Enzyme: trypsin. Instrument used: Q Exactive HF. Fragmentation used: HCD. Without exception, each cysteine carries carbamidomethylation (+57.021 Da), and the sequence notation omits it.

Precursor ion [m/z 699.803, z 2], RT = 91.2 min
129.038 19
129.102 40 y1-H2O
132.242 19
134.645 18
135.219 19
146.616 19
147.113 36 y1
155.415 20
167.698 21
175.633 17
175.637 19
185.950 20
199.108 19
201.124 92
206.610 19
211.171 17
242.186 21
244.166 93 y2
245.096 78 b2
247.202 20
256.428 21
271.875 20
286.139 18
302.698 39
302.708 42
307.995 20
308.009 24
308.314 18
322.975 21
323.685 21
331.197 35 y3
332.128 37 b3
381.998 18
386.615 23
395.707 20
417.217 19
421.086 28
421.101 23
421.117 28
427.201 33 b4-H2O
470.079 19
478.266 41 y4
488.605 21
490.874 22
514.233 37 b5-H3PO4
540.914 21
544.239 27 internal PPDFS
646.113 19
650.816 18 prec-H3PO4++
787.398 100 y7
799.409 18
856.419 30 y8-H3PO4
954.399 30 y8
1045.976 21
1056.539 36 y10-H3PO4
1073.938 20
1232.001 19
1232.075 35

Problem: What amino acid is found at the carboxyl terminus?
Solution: Lysine (K).

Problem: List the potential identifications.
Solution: PM(+15.99)SIS(+79.97)PPDFSPK (probable, 95%)

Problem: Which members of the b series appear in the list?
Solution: b2 and b3.

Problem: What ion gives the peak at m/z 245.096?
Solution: For m/z 245.096, the assignment is b2: the first 2 residues (PM), charge 1+.

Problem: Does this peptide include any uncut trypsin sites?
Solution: No, none.